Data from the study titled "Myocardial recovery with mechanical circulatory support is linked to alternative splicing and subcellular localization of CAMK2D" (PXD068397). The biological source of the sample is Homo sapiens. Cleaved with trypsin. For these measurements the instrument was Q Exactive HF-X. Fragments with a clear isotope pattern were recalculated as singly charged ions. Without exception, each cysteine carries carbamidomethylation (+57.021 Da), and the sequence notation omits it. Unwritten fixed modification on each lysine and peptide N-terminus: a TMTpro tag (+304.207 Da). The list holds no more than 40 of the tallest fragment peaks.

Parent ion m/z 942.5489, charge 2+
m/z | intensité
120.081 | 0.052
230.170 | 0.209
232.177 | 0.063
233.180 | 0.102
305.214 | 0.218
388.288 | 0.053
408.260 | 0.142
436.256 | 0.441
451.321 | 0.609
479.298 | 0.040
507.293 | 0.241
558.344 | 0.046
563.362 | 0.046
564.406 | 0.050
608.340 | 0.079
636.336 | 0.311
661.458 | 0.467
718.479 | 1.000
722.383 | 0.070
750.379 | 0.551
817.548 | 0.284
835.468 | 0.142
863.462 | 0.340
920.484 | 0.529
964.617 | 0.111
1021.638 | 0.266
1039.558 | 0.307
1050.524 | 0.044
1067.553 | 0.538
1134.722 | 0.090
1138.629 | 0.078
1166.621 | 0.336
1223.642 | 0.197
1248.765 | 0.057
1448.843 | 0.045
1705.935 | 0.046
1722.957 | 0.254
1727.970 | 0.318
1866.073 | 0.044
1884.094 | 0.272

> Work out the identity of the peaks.
y1 +K (451.321), y2 +L (564.406), y3 +P (661.458), y4 +G (718.479), y5 +V (817.548), y6 +F (964.617), y7 +G (1021.638), y8 +L (1134.722), y9 +N (1248.765), y11 +AE (1448.843), b1 +M (436.256), b2 +A (507.293), b3 +E (636.336), b4 +N (750.379), b5 +L (863.462), b6 +G (920.484), b7 +F (1067.553), b8 +V (1166.621), b9 +G (1223.642), b7-NH3 (1050.524), a1 (408.260), a2 (479.298), a3 (608.340), a4 (722.383), a5 (835.468), a7 (1039.558), a8 (1138.629), precursor (1884.094), imm. F (120.081), cleaved tag (305.214)

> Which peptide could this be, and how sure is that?
MAENLGFVGPLK 99%

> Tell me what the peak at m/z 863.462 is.
You are looking at b5 at m/z 863.462, which corresponds to the first 5 residues (MAENL), charge 1+.

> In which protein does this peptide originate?
Succinate--CoA ligase [GDP-forming] subunit beta, mitochondrial (SUCLG2, Q96I99), residues 207 to 218.